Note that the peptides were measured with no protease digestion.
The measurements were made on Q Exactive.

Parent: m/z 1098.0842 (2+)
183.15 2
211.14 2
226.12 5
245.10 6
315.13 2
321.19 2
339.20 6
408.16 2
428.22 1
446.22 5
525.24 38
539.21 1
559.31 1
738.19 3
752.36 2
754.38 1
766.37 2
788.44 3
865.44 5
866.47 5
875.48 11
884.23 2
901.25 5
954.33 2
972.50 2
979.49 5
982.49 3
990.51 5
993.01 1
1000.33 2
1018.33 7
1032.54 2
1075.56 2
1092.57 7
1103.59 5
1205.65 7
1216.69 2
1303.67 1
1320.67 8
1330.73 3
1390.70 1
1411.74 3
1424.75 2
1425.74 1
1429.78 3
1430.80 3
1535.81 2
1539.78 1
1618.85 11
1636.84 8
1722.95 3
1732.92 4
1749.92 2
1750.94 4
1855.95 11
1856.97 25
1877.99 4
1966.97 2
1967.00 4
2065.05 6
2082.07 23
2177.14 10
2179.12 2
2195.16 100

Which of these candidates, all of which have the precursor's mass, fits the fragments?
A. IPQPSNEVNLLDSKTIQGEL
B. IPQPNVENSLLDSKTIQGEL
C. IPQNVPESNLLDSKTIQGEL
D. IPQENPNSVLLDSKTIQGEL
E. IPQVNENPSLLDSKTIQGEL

The answer is A. Matches among the b and y ions: 25 for A, 21 for B, 23 for C, 21 for D and 21 for E.

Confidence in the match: firm
Fragment annotation: a(2) at 183.15; b(2) at 211.14; internal-PQ at 226.12; internal-QGE at 315.13; b(3)-H2O at 321.19; b(3) at 339.20; y(4)-H2O at 428.22; y(4) at 446.22; y(5) at 559.31; b(7) at 766.37; y(7) at 788.44; b(8) at 865.44; b(16)-H2O++ at 866.47; y(8) at 875.48; y(9)-H2O at 972.50; b(9) at 979.49; y(9) at 990.51; y(18)++ at 993.01; b(19)++ at 1032.54; b(10)-NH3 at 1075.56; b(10) at 1092.57; y(10) at 1103.59; b(11) at 1205.65; y(11) at 1216.69; b(12)-NH3 at 1303.67; b(12) at 1320.67; y(12) at 1330.73; b(13)-NH3 at 1390.70; y(13) at 1429.78; y(13) isotope at 1430.80; b(14) at 1535.81; b(15)-H2O at 1618.85; b(15) at 1636.84; b(16)-NH3 at 1732.92; b(16) at 1749.92; y(17) at 1856.97; b(17) at 1877.99; y(18)-H2O at 1967.00; y(19)-NH3 at 2065.05; y(19) at 2082.07; prec at 2195.16